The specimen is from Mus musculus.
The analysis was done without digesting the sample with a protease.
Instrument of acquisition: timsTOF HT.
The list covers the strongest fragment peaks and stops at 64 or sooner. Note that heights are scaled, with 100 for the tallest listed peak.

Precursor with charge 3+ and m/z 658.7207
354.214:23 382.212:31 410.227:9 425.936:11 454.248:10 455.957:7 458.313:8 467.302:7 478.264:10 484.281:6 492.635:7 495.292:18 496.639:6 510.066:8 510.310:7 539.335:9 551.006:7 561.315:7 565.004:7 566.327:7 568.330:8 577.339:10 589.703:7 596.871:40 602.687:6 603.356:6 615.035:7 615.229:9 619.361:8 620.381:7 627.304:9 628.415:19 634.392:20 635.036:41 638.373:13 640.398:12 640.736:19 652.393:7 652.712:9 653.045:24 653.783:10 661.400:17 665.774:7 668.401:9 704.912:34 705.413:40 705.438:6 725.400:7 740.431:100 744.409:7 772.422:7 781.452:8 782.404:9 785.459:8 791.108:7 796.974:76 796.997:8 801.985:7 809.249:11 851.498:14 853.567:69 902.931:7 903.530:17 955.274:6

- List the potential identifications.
  APNVLASEPEIPKGIRAVL
Conf.: high, 99%

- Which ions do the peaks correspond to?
  a4 (354.214); b4 (382.212); y4 (458.313); b5-17 (478.264); b5 (495.292); y10-18^2 (539.335); b6 (566.327); y11^2 (596.871); y17^3 (602.687); y6 (628.415); y18^3 (635.036); y12-18^2 (652.393); precursor-18^3 (652.712); precursor-17^3 (653.045); y12^2 (661.400); y13^2 (704.912); y13^2 iso1 (705.413); y14^2 (740.431); b8 (782.404); y15^2 (796.974); y8 (853.567); y17^2 (903.530)